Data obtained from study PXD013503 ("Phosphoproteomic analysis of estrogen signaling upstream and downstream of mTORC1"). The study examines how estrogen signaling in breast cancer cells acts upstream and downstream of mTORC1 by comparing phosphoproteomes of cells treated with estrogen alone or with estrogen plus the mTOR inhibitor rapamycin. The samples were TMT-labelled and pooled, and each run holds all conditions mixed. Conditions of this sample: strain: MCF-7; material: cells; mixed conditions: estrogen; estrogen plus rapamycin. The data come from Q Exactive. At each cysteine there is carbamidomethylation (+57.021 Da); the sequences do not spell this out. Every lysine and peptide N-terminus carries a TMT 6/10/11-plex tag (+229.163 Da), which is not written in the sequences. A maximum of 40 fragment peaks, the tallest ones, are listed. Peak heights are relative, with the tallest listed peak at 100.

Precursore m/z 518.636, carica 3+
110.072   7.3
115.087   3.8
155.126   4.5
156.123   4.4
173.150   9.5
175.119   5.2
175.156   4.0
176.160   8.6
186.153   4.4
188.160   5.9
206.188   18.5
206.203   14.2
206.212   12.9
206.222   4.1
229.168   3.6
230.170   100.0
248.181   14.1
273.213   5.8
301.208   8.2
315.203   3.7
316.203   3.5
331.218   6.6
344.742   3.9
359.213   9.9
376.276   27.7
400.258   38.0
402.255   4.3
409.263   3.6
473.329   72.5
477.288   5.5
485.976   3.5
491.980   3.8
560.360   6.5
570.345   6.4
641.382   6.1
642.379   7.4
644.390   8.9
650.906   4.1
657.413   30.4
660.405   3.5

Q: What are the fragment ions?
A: 376.276 [y1+ +K]; 473.329 [y2+ +P]; 560.360 [y3+ +S]; 657.413 [y4+ +P]; 359.213 [b1+ +E]; 400.258 [b3-H3PO4++]; 331.218 [a1+]; 485.976 [precursor-H3PO4+++]; 230.170 [whole tag]

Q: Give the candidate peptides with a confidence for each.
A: EKT[+79.9663]PSPK
Certainty: firm, 99%